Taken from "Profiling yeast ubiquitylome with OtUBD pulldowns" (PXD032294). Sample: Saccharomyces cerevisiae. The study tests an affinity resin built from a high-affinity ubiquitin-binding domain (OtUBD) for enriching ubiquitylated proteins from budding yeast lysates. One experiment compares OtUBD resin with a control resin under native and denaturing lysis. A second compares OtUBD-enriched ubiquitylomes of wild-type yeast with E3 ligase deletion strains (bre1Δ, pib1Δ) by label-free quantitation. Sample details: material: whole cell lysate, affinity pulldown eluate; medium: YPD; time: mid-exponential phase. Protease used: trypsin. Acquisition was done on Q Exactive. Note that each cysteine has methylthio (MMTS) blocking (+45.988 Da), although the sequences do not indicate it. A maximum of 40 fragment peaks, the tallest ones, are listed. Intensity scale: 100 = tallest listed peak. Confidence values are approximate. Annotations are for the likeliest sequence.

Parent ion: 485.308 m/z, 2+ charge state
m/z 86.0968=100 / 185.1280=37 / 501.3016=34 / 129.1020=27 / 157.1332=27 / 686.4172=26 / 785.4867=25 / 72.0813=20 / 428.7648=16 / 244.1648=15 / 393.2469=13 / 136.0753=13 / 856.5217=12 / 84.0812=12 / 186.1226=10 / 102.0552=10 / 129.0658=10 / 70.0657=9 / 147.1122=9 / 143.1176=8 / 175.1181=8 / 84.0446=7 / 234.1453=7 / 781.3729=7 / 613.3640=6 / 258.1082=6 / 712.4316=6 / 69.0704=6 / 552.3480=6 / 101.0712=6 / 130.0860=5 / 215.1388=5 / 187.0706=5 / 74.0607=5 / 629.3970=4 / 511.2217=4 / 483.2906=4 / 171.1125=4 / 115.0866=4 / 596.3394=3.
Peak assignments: y(1) = 147.1122, y(2) = 234.1453, y(5) = 501.3016, y(6) = 629.3970, y(7) = 686.4172, y(8) = 785.4867, y(8)^2+ = 393.2469, y(9) = 856.5217, y(9)^2+ = 428.7648, b(2) = 185.1280, y(1)-H2O = 129.1020, y(1)-NH3 = 130.0860, y(5)-H2O = 483.2906, a(2) = 157.1332, internal-AV-CO = 143.1176, internal-AV = 171.1125, internal-GK = 186.1226, immonium P = 70.0657, immonium V = 72.0813, immonium K-NH3 = 84.0812, immonium L/I = 86.0968
Candidates:
1. IAVGKPGISK (99%)
Modified residues: none | Molecular formula: C44H80N12O12 | Monoisotopic mass: 968.6019 Da | Intensity explained: 76% | Backbone bonds with an ion: 7 of 9 | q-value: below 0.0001 | Neutral mass: 968.601 Da | Stretches of unproven order: P6-I8